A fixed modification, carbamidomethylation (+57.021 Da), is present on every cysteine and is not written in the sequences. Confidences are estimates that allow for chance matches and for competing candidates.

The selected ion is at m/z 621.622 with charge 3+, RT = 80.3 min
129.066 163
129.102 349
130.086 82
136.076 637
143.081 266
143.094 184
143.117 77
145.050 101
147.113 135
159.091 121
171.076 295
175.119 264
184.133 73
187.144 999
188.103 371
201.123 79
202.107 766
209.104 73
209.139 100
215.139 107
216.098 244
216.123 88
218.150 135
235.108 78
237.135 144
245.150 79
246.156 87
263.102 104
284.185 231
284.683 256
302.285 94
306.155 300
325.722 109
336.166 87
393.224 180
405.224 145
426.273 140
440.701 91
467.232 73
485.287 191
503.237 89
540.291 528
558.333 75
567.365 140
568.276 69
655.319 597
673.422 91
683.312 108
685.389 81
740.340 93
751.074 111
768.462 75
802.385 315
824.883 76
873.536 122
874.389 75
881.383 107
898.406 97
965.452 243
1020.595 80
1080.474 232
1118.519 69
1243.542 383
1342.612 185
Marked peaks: y1 at 175.119, y2 at 246.156, y3 at 393.224, y4 at 540.291, y5 at 655.319, y6 at 802.385, y7 at 965.452, y8 at 1080.474, y9 at 1243.542, y10 at 1342.612, y11^2 at 740.340, b2 at 216.098, b8 at 898.406, b5-18 at 503.237, b8-17 at 881.383, b8-18^2 at 440.701, a2 at 188.103, internal PAH at 306.155, internal PAHV at 405.224, internal PAHVYD at 683.312, imm(Y) at 136.076
Likeliest peptide: NTPAHVYDYFDFFAR
Chance of being right: 99%
Close rivals: none
PTMs: none
Explained intensity: 44%
Backbone bonds with an ion: 12 of 14
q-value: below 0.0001
Observed mass: 1861.844 Da
Stretches of unproven order: N1-T2, P3-A4

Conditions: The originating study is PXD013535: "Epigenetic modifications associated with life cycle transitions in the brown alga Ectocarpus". This sample is of Ectocarpus siliculosus origin. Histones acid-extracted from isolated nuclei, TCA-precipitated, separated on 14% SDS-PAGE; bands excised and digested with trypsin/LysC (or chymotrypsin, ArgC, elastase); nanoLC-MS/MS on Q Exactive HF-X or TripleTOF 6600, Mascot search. Recorded for this sample: strain: Ec32; material: histones from isolated nuclei; extract: acid-extracted histones, SDS-PAGE gel band, protease digest. The proteins underwent trypsin digestion. Setup: Q Exactive HF-X, HCD.